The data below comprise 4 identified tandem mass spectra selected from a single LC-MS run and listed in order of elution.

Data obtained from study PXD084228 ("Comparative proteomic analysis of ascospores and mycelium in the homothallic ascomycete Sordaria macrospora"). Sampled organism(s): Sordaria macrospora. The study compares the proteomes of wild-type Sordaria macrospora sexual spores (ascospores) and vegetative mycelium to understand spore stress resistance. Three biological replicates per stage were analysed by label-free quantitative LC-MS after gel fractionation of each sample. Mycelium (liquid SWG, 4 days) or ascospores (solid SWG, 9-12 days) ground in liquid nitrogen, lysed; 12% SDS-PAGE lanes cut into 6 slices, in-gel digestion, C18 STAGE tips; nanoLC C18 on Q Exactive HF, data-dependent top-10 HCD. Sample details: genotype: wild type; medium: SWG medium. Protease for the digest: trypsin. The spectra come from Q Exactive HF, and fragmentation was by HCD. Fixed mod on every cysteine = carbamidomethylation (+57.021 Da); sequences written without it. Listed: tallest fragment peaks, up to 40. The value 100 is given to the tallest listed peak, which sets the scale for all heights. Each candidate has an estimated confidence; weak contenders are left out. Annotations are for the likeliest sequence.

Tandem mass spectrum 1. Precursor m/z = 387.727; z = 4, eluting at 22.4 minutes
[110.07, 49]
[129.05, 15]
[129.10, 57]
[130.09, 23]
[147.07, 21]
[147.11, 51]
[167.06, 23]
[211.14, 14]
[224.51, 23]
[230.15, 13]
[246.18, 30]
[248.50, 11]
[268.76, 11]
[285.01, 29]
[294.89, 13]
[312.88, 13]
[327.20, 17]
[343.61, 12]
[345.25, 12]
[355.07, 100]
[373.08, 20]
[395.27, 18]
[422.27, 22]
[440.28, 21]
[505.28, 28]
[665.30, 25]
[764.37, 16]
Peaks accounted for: 110.07 = immonium H, 129.10 = y1-H2O, 130.09 = y1-NH3, 147.11 = y1, 230.15 = b2, 246.18 = y2, 327.20 = b3, 345.25 = y3, 422.27 = b4-H2O, 440.28 = b4, 505.28 = y11++
Possible identities:
1. KTPLVGGHEGAGVVVK - 90%

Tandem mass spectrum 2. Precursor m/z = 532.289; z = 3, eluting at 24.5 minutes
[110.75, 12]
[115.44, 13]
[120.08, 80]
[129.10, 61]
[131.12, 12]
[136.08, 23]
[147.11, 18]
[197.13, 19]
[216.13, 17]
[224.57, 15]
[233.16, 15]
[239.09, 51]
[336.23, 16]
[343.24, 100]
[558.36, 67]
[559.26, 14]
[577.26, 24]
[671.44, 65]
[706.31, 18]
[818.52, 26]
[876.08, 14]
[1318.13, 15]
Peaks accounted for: 120.08 = immonium F, 129.10 = y1-H2O, 147.11 = y1, 197.13 = internal PV, 216.13 = internal SK, 336.23 = y6++, 343.24 = y3, 558.36 = y5, 559.26 = b5-H2O, 577.26 = b5, 671.44 = y6, 706.31 = b6, 818.52 = y7
Possible identities:
1. M[Oxidation]KETAEAFLSKPVK - 99%

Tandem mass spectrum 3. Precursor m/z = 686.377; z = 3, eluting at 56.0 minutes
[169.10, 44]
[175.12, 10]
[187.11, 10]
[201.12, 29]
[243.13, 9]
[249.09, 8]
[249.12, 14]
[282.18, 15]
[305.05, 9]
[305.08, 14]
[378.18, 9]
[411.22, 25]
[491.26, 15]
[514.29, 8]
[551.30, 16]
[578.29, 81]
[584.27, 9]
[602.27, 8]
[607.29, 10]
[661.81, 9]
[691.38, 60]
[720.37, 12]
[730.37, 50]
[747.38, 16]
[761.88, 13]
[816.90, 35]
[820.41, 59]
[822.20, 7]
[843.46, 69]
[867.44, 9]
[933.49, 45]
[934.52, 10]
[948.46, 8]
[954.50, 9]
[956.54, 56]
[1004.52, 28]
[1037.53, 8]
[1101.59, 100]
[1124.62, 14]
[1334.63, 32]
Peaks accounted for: 169.10 = internal PA, 175.12 = y1, 201.12 = internal IS, 243.13 = internal LE, 282.18 = internal IPA, 411.22 = internal PALE, 491.26 = y4, 551.30 = y10++, 578.29 = y5, 691.38 = y6, 730.37 = b7, 820.41 = y7, 843.46 = b8, 933.49 = y8, 956.54 = b9, 1004.52 = y9, 1101.59 = y10, 1124.62 = b11
Possible identities:
1. KISQASDIIPALEISSQTR - 99%
Further peaks fit a co-eluting peptide: EVYDFLASACAK/2 at m/z 687.32, with 378.18 = y3, 607.29 = y6, 720.37 = y7, 867.44 = y8

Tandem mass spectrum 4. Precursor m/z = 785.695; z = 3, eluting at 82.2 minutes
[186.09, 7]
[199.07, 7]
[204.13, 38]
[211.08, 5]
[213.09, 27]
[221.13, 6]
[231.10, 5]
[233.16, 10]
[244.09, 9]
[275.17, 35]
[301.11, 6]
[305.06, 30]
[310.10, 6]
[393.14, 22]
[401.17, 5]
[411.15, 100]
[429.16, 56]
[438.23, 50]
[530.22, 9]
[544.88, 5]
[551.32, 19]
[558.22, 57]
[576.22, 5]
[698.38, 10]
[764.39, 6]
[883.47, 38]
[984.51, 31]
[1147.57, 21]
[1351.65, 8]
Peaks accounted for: 199.07 = b2-NH3, 204.13 = y2, 213.09 = internal ET-H2O, 231.10 = internal ET, 244.09 = internal NE, 275.17 = y3, 301.11 = internal NEG, 429.16 = b4-NH3, 438.23 = y4, 551.32 = y5, 576.22 = b5-NH3, 698.38 = y6, 883.47 = y8, 984.51 = y9, 1147.57 = y10
Possible identities:
1. QSETFIANEGMYTGQFIYAGK - 90%